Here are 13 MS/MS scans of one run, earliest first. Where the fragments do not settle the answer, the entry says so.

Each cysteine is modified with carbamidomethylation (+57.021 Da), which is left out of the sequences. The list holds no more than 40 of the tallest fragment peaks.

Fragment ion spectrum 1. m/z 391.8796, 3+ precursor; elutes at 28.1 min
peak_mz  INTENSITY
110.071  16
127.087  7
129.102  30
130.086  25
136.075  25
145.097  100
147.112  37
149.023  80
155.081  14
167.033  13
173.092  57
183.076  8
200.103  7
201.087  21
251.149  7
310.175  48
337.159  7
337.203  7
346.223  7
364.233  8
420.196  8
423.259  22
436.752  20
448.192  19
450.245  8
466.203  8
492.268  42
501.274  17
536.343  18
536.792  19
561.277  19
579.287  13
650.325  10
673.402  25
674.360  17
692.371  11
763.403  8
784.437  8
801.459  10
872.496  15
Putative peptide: TAEAQHIIYK - 99%
Elemental formula: C53H84N14O16; Explained intensity: 75%
Identified fragments:
110.071  Imm-H
129.102  y1-H2O
130.086  y1-NH3
136.075  Imm-Y
145.097  a2
147.112  y1
155.081  b2-H2O
173.092  b2
183.076  internal AE-H2O
200.103  internal AQ
201.087  internal AE
251.149  internal HI
310.175  y2
337.159  internal AQH
337.203  y5(2+)
364.233  internal HII
423.259  y3
436.752  y7(2+)
450.245  internal AQHI
466.203  internal EAQH
492.268  y8-H2O(2+)
501.274  y8(2+)
536.343  y4
536.792  y9(2+)
673.402  y5
784.437  y6-NH3
801.459  y6
872.496  y7

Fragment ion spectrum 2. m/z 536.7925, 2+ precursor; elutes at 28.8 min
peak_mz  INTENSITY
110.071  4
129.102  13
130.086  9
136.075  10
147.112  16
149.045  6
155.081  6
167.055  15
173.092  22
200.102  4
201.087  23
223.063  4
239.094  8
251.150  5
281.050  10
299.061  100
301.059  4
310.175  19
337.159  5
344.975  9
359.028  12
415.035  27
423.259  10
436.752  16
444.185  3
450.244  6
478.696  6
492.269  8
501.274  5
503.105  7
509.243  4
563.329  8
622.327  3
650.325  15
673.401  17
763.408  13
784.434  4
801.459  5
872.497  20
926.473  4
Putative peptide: AEAQHIIYK - 99%
Elemental formula: C49H77N13O14; Explained intensity: 53%
Identified fragments:
110.071  Imm-H
129.102  y1-H2O
130.086  y1-NH3
136.075  Imm-Y
147.112  y1
173.092  a2
200.102  internal AQ
201.087  b2
251.150  internal HI
310.175  y2
337.159  internal AQH
423.259  y3
436.752  y7(2+)
450.244  internal AQHI
492.269  y8-H2O(2+)
501.274  y8(2+)
622.327  a6
650.325  b6
673.401  y5
763.408  b7
784.434  y6-NH3
801.459  y6
872.497  y7
926.473  b8

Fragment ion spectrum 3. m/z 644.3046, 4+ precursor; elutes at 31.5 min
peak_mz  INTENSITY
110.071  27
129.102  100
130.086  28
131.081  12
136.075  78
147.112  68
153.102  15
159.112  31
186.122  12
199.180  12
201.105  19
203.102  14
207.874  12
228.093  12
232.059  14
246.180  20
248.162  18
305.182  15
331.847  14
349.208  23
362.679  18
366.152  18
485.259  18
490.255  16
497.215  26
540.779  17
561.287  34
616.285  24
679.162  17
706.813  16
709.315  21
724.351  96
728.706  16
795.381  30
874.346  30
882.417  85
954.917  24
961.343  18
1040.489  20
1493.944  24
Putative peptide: [+42.0106]-TYRGKYREDHADSASAYADEVK - 90%
Elemental formula: C110H164N32O40; Explained intensity: 59%
Identified fragments:
110.071  Imm-H
129.102  y1-H2O
130.086  y1-NH3
136.075  Imm-Y
147.112  y1
186.122  internal GK
246.180  y2
362.679  y6(2+)
490.255  y4
561.287  y5
724.351  y6
795.381  y7
882.417  y8
954.917  y17-H2O(2+)
1040.489  y10

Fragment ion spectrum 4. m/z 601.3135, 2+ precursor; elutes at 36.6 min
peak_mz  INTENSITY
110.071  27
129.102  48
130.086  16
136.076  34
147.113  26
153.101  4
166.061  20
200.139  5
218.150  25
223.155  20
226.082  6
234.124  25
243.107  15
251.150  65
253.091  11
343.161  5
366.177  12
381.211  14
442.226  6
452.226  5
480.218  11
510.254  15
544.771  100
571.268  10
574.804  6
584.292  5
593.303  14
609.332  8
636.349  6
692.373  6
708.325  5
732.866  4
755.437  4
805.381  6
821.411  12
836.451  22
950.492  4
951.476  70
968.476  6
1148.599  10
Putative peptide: LHDNIVEYAK - 99%
Elemental formula: C54H84N14O17; Explained intensity: 79%
Identified fragments:
110.071  Imm-H
129.102  y1-H2O
130.086  y1-NH3
136.076  Imm-Y
147.113  y1
200.139  y2-H2O
218.150  y2
223.155  a2
251.150  b2
253.091  internal HD
343.161  internal DNI
366.177  b3
381.211  y3
442.226  internal DNIV
452.226  a4
480.218  b4
510.254  y4
544.771  y9(2+)
593.303  b5
692.373  b6
821.411  b7
836.451  y7
951.476  y8

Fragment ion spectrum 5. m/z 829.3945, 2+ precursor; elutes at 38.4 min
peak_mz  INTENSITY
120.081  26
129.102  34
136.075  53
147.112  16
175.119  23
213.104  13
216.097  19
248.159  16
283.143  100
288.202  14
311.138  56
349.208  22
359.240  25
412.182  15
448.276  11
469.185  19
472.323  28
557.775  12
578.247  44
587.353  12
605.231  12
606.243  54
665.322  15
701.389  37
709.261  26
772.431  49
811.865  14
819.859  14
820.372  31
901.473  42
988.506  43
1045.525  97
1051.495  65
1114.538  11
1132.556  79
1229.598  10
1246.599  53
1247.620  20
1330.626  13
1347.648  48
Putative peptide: YFTNSGSEANDLALR - 99%
Elemental formula: C71H108N20O26; Explained intensity: 67%
Identified fragments:
120.081  Imm-F
136.075  Imm-Y
175.119  y1
216.097  internal TN
283.143  a2
288.202  y2
311.138  b2
359.240  y3
412.182  b3
472.323  y4
557.775  y11-H2O(2+)
587.353  y5
665.322  y13-H2O(2+)
701.389  y6
772.431  y7
901.473  y8
988.506  y9
1045.525  y10
1114.538  y11-H2O
1132.556  y11
1246.599  y12
1330.626  y13-NH3
1347.648  y13

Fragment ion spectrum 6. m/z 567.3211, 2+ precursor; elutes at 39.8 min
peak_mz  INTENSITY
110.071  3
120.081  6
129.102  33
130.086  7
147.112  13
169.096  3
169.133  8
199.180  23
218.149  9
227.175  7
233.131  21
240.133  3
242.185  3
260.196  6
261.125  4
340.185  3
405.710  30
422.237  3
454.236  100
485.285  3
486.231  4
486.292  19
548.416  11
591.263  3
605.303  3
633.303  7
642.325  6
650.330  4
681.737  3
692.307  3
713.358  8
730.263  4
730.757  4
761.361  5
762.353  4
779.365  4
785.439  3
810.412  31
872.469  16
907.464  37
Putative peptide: IIPPAGYFQK - 99%
Elemental formula: C56H84N12O13; Explained intensity: 68%
Identified fragments:
120.081  Imm-F
129.102  y1-H2O
130.086  y1-NH3
147.112  y1
169.096  internal PA
199.180  a2
227.175  b2
405.710  y7(2+)
422.237  y3
454.236  y8(2+)
486.231  internal PPAGY
633.303  internal PPAGYF
642.325  y5
713.358  y6
810.412  y7
907.464  y8

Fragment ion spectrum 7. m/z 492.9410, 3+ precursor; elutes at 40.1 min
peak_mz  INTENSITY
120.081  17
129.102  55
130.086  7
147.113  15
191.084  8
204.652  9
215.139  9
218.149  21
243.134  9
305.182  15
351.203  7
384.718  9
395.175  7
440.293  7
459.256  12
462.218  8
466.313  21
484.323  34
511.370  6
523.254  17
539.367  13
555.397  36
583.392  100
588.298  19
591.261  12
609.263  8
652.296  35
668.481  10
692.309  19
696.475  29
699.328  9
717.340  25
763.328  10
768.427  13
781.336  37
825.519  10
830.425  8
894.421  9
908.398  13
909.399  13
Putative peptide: RILTVLEEAM[+15.9949]GTK - 99%
Elemental formula: C63H113N17O21S; Explained intensity: 73%
Identified fragments:
129.102  y1-H2O
130.086  y1-NH3
147.113  y1
215.139  internal LT
243.134  internal LE
305.182  y3
459.256  y5-CH4SO
466.313  b4-H2O
484.323  b4
523.254  y5
555.397  a5
583.392  b5
588.298  y6-CH4SO
652.296  y6
668.481  a6
696.475  b6
717.340  y7-CH4SO
763.328  y7-H2O
781.336  y7
825.519  b7
830.425  y8-CH4SO
894.421  y8

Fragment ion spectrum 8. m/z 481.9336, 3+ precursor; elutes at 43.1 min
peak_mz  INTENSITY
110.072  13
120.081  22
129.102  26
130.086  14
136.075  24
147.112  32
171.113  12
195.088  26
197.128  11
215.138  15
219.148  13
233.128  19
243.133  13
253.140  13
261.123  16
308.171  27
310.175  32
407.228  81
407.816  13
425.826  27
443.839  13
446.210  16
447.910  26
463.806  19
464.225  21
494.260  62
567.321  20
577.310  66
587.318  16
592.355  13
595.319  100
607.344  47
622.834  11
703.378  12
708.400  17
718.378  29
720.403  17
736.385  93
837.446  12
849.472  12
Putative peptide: GHLSSLIEISPYK - 99%
Elemental formula: C66H106N16O20; Explained intensity: 76%
Identified fragments:
110.072  Imm-H
129.102  y1-H2O
130.086  y1-NH3
136.075  Imm-Y
147.112  y1
195.088  b2
215.138  internal IE-CO
233.128  internal PY-CO
243.133  internal IE
261.123  internal PY
308.171  b3
310.175  y2
407.228  y3
464.225  b5-H2O
494.260  y4
567.321  a6
577.310  b6-H2O
595.319  b6
607.344  y5
708.400  b7
718.378  y6-H2O
736.385  y6
837.446  b8
849.472  y7

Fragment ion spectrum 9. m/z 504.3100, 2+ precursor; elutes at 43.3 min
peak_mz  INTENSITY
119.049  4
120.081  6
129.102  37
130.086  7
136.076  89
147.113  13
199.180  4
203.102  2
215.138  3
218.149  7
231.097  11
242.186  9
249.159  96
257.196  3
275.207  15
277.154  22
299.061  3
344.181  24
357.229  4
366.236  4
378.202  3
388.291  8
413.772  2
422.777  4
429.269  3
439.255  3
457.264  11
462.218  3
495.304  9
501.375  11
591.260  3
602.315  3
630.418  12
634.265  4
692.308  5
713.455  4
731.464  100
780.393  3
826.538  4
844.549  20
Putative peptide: YLTELLKK - 50%; alternatively YITELLKK - 50%
The I/L forms fit the peaks equally well.
Identified fragments for the first candidate:
129.102  y1-H2O
130.086  y1-NH3
136.076  Imm-Y
147.113  y1
203.102  internal TE-CO
215.138  internal LT
231.097  internal TE
242.186  internal LK
249.159  a2
257.196  y2-H2O
275.207  y2
277.154  b2
344.181  internal LTE
357.229  y6-H2O(2+)
366.236  y6(2+)
378.202  b3
388.291  y3
413.772  y7-H2O(2+)
422.777  y7(2+)
457.264  internal LTEL
495.304  parent-H2O(2+)
501.375  y4
602.315  b5-H2O
630.418  y5
713.455  y6-H2O
731.464  y6
826.538  y7-H2O
844.549  y7

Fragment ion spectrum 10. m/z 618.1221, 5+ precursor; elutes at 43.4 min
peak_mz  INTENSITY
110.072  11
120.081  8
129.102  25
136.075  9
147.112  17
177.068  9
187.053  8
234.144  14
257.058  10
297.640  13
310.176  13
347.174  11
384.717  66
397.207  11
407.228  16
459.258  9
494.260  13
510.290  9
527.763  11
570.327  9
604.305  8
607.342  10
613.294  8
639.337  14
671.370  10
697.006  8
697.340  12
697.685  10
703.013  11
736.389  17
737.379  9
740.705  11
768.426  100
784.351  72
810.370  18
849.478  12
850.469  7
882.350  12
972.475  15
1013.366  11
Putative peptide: RGHQDVITLDHAYHGHLSSLIEISPYK - 90%
Elemental formula: C138H212N40O41; Explained intensity: 26%
Identified fragments:
110.072  Imm-H
129.102  y1-H2O
136.075  Imm-Y
147.112  y1
297.640  b5(2+)
310.176  y2
347.174  b6(2+)
407.228  y3
494.260  y4
607.342  y5
613.294  b16(3+)
736.389  y6
849.478  y7

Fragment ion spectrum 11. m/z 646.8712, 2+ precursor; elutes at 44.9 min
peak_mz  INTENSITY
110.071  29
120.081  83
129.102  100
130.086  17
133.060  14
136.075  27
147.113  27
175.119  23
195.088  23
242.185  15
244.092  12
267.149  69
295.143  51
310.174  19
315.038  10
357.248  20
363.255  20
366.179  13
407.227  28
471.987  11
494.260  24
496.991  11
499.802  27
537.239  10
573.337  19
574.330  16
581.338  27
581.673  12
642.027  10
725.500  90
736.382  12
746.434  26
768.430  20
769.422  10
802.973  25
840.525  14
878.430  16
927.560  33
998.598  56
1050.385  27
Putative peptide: FFASDPIKIVR - 99%
Elemental formula: C62H97N15O15; Explained intensity: 47%
Identified fragments:
120.081  Imm-F
175.119  y1
242.185  internal IK
267.149  a2
295.143  b2
363.255  y6(2+)
366.179  b3
499.802  y9(2+)
573.337  y10(2+)
725.500  y6
840.525  y7
927.560  y8
998.598  y9

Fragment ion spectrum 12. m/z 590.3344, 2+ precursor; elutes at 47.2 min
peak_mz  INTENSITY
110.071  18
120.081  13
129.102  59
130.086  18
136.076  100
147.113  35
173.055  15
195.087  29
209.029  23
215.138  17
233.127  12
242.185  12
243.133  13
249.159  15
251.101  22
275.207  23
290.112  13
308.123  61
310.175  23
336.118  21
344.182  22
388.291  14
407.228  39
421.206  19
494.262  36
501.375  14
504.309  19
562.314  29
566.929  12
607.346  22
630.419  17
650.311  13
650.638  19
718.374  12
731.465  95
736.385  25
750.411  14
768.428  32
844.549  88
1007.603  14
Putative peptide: GN[+0.9840]YLTELLKK - 99%
Elemental formula: C54H90N12O17; Explained intensity: 60%
Identified fragments:
129.102  y1-H2O
130.086  y1-NH3
136.076  Imm-Y
147.113  y1
173.055  b2
215.138  internal LT
242.185  internal LK
243.133  internal EL
275.207  y2
308.123  a3
336.118  b3
344.182  internal LTE
388.291  y3
501.375  y4
504.309  y8(2+)
630.419  y5
731.465  y6
844.549  y7
1007.603  y8

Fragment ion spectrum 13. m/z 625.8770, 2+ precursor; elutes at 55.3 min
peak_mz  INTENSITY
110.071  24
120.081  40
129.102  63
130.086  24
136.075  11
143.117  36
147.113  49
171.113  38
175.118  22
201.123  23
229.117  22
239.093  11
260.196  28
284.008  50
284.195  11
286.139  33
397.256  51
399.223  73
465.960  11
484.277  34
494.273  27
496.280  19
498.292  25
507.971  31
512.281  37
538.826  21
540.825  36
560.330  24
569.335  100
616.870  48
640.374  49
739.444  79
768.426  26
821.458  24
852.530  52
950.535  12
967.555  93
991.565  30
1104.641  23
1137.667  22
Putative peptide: IGIDLVKDHLK - 99%
Elemental formula: C57H99N15O16; Explained intensity: 81%
Identified fragments:
110.071  Imm-H
129.102  y1-H2O
130.086  y1-NH3
143.117  a2
147.113  y1
171.113  b2
201.123  internal ID-CO
229.117  internal ID
260.196  y2
284.195  b3
286.139  internal GID
397.256  y3
399.223  b4
484.277  y8(2+)
494.273  y4-H2O
496.280  b9(2+)
512.281  y4
540.825  y9(2+)
560.330  y10-H2O(2+)
569.335  y10(2+)
616.870  parent-H2O(2+)
640.374  y5
739.444  y6
852.530  y7
950.535  y8-NH3
967.555  y8
991.565  b9
1104.641  b10
1137.667  y10

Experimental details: The sample derives from Homo sapiens. The peptide ions were fragmented by HCD.